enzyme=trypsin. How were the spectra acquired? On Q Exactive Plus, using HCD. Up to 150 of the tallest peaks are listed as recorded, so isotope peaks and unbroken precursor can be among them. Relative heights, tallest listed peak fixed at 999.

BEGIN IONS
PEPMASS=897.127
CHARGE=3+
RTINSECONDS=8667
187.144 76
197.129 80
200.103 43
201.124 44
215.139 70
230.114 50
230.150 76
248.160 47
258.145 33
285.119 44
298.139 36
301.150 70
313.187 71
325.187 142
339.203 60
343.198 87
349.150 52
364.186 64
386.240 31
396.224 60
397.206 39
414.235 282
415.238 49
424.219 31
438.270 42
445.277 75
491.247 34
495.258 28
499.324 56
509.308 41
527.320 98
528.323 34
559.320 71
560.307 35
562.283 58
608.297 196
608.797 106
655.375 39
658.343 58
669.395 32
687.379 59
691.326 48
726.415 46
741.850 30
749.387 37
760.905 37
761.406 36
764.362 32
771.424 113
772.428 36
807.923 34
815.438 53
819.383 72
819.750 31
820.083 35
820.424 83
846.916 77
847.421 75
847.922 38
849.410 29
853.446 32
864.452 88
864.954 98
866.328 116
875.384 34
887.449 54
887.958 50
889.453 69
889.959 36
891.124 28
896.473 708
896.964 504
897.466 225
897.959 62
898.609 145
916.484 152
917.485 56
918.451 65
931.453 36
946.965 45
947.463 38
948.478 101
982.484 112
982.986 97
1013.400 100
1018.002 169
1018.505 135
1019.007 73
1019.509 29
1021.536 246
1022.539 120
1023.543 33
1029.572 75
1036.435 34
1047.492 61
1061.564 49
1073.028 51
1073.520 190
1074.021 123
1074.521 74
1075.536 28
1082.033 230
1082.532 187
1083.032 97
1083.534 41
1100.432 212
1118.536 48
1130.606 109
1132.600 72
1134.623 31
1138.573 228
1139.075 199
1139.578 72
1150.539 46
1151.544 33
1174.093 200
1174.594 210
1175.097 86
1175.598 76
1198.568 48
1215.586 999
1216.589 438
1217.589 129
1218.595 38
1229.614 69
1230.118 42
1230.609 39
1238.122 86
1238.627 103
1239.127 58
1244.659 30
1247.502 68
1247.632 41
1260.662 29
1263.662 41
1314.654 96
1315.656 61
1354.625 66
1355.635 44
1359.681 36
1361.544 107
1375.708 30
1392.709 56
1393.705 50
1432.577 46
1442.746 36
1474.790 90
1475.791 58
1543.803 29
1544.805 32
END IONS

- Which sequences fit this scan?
  LTQAIQAADYATKVPAEVQEANETK 0.99

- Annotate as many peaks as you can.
  1215.586 y11; 1216.589 y11 iso1; 414.235 b4; 1082.033 y20++; 1138.573 y21++; 1174.594 y22++ iso1; 1174.093 y22++; 1139.075 y21++ iso1; 608.297 y11++; 1073.520 y20-NH3++; 1082.532 y20++ iso1; 1018.002 y19++; 325.187 b3-H2O; 1018.505 y19++ iso1; 1217.589 y11 iso2; 1074.021 y20-NH3++ iso1; 982.484 y18++; 608.797 y11++ iso1; 1238.627 y23++ iso1; 527.320 b5; 982.986 y18++ iso1; 1083.032 y20++ iso2; 1314.654 y12; 1474.790 b14; 343.198 b3; 1175.097 y22++ iso2; 1238.122 y23++; 197.129 b2-H2O; 187.144 a2; 230.150 y2-H2O; 1175.598 y22++ iso3; 1074.521 y20-NH3++ iso2; 1019.007 y19++ iso2; 1139.578 y21++ iso2; 819.383 y7; 313.187 internal-QAI; 215.139 b2; 301.150 internal-TQA; 1229.614 b12-H2O; 889.453 y16++; 918.451 y8; 1315.656 y12 iso1; 1047.492 y9; 396.224 b4-H2O; 1475.791 b14 iso1; 562.283 y5; 1239.127 y23++ iso2; 499.324 a5; 1073.028 y20-H2O++; 230.114 internal-TQ; 415.238 b4 iso1; 1118.536 y10; 1198.568 y11-NH3; 691.326 y6; 248.160 y2; 726.415 b7; 946.965 y17++; 200.103 internal-QA; 1083.534 y20++ iso3; 509.308 b5-H2O; 1247.632 b12; 1230.609 b12-H2O iso1; 655.375 b6; 397.206 b4-NH3; 1218.595 y11 iso3; 947.463 y17++ iso1; 889.959 y16++ iso1; 298.139 internal-PAE; 1442.746 y13; 491.247 y4; 807.923 y15++; 528.323 b5 iso1; 1544.805 y14 iso1; 386.240 a4; 1019.509 y19++ iso3; 1543.803 y14; 891.124 prec-H2O+++